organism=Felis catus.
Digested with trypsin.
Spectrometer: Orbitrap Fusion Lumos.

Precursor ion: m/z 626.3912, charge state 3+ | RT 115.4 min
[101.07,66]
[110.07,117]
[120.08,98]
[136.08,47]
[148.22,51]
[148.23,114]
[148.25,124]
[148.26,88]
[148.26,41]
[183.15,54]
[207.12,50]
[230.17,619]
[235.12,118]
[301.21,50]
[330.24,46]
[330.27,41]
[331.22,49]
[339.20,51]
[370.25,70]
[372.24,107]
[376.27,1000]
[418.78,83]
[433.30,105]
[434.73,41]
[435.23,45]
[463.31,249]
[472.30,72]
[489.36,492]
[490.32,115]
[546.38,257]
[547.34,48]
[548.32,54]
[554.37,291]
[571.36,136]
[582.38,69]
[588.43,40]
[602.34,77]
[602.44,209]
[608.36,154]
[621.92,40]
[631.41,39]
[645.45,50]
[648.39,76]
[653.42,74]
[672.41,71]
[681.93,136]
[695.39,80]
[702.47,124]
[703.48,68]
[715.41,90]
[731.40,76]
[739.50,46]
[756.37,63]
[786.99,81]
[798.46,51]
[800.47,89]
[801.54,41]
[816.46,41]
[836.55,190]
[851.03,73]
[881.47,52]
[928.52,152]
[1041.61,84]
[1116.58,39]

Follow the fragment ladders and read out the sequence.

For precursor m/z 626.3912 and charge 3+: neutral mass 1876.152 Da.

y series, read from the C-terminus, beginning at water plus a proton (19.018):
y1 376.27: +357.25 = K(+229.16)
y2 489.36: +113.09 = L/I
y3 602.44: +113.08 = L/I
y4 739.50: +137.06 = H
y5 836.55: +97.05 = P
Delta (MH+ - last y): 1040.61 = an open gap

With a proton (1.007) as the starting point, the b ladder from the N-terminus reads:
b2 472.30: +471.29 = perhaps E + L/I, after taking off the terminal +229.16 (order unknown)
b3 571.36: +99.06 = V
b4 672.41: +101.05 = T
b5 800.47: +128.06 = Q
b6 928.52: +128.05 = Q
b7 1041.61: +113.09 = L/I

Combined: {471.29}VTQQLPHLLK(+229.16). These steps give only the mass of each gap. L = Leu or Ile.

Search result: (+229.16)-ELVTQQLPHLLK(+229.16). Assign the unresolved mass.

(+229.16)-EL accounts for the 471.29 gap (calc. 471.290).
The whole peptide comes to 1876.155 Da, against 1876.152 measured.

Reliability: secure
Assigned peaks: {"101.07": "imm(Q)", "110.07": "imm(H)", "230.17": "whole tag", "331.22": "a1+", "339.20": "int QLP", "370.25": "y4++", "376.27": "y1+", "418.78": "y5++", "472.30": "b2+", "489.36": "y2+", "571.36": "b3+", "602.44": "y3+", "672.41": "b4+", "739.50": "y4+", "800.47": "b5+", "836.55": "y5+", "928.52": "b6+", "1041.61": "b7+"}